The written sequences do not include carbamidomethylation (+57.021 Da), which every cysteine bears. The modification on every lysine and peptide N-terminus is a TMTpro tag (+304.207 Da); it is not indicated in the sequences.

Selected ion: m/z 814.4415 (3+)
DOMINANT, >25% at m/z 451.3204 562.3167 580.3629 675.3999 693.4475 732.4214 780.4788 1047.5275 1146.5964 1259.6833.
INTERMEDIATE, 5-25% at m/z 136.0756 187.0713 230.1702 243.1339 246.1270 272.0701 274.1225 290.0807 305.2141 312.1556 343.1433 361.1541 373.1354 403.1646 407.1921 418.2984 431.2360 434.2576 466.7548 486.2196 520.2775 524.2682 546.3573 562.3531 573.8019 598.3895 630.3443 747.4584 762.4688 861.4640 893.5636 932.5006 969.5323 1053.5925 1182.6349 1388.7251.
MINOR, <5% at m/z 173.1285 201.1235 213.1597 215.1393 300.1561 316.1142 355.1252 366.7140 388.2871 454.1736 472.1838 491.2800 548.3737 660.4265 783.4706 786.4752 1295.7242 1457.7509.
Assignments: 173.1285 [LS-CO internal] | 187.0713 [GE internal] | 201.1235 [LS internal] | 213.1597 [VI internal] | 215.1393 [IE-CO internal] | 243.1339 [IE internal] | 246.1270 [CL-CO internal] | 272.0701 [EC-H2O internal] | 274.1225 [CL internal] | 290.0807 [EC internal] | 300.1561 [LGE internal] | 305.2141 [whole tag] | 316.1142 [EAD internal] | 343.1433 [CLS-H2O internal] | 361.1541 [CLS internal] | 373.1354 [GEAD internal] | 403.1646 [IEC internal] | 434.2576 [b(1)+] | 451.3204 [y(1)+] | 491.2800 [b(2)+] | 562.3167 [b(3)+] | 562.3531 [y(2)-H2O+] | 580.3629 [y(2)+] | 675.3999 [b(4)+] | 693.4475 [y(3)+] | 732.4214 [b(5)+] | 762.4688 [y(4)-H2O+] | 780.4788 [y(4)+] | 861.4640 [b(6)+] | 893.5636 [y(5)+] | 932.5006 [b(7)+] | 1047.5275 [b(8)+] | 1053.5925 [y(6)+] | 1146.5964 [b(9)+] | 1182.6349 [y(7)+] | 1259.6833 [b(10)+] | 1295.7242 [y(8)+] | 1388.7251 [b(11)+]
Suggested sequence: EGALGEADVIECLSLEK, probability 99%
PTMs: only the fixed ones; Bonds covered: 16 of 16; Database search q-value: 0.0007; Protein: ADP-ribosylation factor-like protein 13B (Arl13b, Q640N2); Organism: Mus musculus; Observed mass: 2440.303 Da; Order taken from the database: none

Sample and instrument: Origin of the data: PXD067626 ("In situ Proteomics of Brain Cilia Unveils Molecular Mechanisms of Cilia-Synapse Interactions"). The biological material was derived from Mus musculus. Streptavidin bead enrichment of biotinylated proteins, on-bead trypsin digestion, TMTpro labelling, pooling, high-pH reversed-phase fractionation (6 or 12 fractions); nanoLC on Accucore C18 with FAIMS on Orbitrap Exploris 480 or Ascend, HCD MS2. Experimental condition: extract: streptavidin-enriched biotinylated proteins; fraction: fraction 4. The proteins underwent trypsin digestion. Method used for fragmentation: HCD.